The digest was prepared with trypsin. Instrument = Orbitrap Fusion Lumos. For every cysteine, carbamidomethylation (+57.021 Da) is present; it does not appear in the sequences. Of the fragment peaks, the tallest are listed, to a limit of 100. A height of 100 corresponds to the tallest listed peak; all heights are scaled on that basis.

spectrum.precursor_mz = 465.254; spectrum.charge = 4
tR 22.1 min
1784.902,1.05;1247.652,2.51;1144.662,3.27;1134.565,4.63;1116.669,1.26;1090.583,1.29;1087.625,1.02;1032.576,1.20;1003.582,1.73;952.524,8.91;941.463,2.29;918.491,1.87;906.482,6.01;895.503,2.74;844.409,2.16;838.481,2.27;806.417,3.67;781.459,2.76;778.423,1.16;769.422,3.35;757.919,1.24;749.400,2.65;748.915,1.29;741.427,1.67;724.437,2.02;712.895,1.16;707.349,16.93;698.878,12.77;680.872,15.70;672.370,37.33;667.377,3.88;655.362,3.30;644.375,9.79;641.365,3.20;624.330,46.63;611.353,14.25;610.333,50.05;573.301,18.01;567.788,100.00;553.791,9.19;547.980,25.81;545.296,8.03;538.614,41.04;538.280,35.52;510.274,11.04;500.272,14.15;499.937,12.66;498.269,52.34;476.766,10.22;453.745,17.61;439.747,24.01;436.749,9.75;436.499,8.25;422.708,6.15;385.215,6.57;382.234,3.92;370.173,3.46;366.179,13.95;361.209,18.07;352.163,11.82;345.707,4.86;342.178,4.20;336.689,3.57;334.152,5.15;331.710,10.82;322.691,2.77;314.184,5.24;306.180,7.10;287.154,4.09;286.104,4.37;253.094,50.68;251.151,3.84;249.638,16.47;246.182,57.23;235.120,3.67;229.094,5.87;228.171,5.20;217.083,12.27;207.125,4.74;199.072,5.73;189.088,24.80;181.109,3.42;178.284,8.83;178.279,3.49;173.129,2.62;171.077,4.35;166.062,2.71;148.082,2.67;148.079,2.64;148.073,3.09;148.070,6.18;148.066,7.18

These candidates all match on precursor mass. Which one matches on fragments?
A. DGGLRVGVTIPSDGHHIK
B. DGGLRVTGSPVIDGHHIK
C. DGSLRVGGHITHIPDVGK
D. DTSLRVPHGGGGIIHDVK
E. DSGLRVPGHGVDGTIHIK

The answer is D, DTSLRVPHGGGGIIHDVK. b and y ions with a match: 1 for A, 0 for B, 1 for C, 32 for D and 1 for E.

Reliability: 99%
Interpreted peaks: 246.182 y2 | 361.209 y3 | 181.109 y3++ | 498.269 y4 | 249.638 y4++ | 611.353 y5 | 306.180 y5++ | 724.437 y6 | 781.459 y7 | 838.481 y8 | 895.503 y9 | 952.524 y10 | 476.766 y10++ | 545.296 y11++ | 547.980 y16+++ | 436.499 y17++++ | 217.083 b2 | 573.301 b5 | 287.154 b5++ | 672.370 b6 | 336.689 b6++ | 769.422 b7 | 385.215 b7++ | 906.482 b8 | 453.745 b8++ | 1134.565 b12 | 567.788 b12++ | 1247.652 b13 | 624.330 b13++ | 680.872 b14++ | 749.400 b15++ | 499.937 b15+++ | 538.280 b16+++ | 228.171 y2-H2O | 712.895 y14-NH3++ | 199.072 b2-H2O | 286.104 b3-H2O | 189.088 a2 | 644.375 a6 | 741.427 a7 | 207.125 internal PH-CO | 229.094 internal GGGG | 235.120 internal PH | 251.151 internal IH | 253.094 internal HD | 352.163 internal HDV | 366.179 internal IHD | 436.749 y17++++ 13C | 500.272 b15+++ 13C | 538.614 b16+++ 13C